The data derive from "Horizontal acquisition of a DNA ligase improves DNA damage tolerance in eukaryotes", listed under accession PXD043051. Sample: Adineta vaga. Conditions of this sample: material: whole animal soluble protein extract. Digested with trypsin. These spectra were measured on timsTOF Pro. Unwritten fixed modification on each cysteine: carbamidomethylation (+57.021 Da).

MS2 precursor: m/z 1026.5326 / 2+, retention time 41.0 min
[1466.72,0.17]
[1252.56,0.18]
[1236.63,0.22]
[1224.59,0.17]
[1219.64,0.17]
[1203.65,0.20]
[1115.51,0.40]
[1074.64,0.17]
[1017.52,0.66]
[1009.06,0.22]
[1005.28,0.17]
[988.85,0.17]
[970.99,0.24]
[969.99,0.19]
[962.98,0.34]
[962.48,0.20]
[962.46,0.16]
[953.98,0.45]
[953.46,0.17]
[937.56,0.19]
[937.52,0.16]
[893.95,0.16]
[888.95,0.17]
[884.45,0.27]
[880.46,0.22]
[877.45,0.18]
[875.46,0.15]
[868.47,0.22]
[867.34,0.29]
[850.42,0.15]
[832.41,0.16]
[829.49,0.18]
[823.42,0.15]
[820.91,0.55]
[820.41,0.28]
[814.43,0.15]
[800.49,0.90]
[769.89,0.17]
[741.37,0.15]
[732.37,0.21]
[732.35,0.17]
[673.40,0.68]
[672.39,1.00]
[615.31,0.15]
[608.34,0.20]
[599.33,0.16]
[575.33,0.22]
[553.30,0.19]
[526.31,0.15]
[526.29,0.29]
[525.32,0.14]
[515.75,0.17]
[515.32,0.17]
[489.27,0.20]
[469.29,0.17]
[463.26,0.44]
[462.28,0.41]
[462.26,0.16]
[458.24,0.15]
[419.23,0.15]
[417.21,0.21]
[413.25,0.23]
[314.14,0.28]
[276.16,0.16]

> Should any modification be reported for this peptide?
None.

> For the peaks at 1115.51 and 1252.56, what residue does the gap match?
It works out to 137.05, which fits histidine (H) (residue mass 137.06).

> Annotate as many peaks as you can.
276.16 y2, 413.25 b3, 458.24 internal WLTG, 462.26 y4, 526.29 internal PLSVE, 575.33 y5, 672.39 y6, 732.37 y12-H2O(2+), 741.37 y12(2+), 769.89 y13(2+), 800.49 y7, 820.41 y14(2+), 820.91 y14(2+)+i, 880.46 b15-NH3(2+), 888.95 b15(2+), 937.56 y8, 953.46 b16(2+), 969.99 y16(2+), 1017.52 precursor-H2O(2+), 1115.51 b9, 1203.65 y10, 1252.56 b10

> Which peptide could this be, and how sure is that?
LWLTGYDEHHKPLSVEK
Chance of being right: 99%

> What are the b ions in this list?
b3, b9, b10, b15 and b16.